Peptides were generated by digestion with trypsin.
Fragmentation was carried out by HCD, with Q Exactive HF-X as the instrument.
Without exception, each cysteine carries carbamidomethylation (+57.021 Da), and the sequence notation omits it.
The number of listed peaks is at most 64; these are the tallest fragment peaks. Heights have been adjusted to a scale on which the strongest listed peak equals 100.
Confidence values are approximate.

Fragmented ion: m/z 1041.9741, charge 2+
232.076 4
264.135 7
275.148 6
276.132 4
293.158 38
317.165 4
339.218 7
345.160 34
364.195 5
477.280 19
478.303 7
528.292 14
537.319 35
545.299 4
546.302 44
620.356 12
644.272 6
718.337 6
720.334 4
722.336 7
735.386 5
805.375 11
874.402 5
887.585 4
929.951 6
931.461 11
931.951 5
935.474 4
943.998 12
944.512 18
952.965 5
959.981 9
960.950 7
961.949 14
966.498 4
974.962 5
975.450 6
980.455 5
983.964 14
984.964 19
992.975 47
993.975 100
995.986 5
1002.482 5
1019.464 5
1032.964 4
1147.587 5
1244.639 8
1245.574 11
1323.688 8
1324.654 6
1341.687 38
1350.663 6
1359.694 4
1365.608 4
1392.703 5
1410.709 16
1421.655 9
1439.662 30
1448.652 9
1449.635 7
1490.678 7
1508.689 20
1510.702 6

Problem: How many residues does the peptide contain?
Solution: It contains 18 residues.

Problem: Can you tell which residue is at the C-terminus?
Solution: K (lysine).

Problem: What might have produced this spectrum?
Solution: {"IACK(+4)S(ph)PPPESVDT(ph)PTSTK(+4)": 0.99}

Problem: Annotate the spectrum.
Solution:
232.076 int(AC)
293.158 int(CK(+4))
317.165 a(3)+
339.218 y(3)+
345.160 b(3)+
364.195 int(ACK(+4))
477.280 b(4)+
537.319 y(5)+
546.302 b(5)-H3PO4+
620.356 y(6)-H3PO4+
718.337 y(6)+
720.334 y(13)++
735.386 y(7)-H3PO4+
966.498 b(9)-H3PO4+
992.975 parent-H3PO4++
1019.464 y(9)+
1032.964 parent-H2O++
1147.587 y(11)-H3PO4+
1244.639 y(12)-H3PO4+
1341.687 y(13)-H3PO4+
1365.608 b(12)+
1421.655 y(13)-H2O+
1439.662 y(13)+
1448.652 b(13)-H3PO4+
1508.689 y(14)-H3PO4+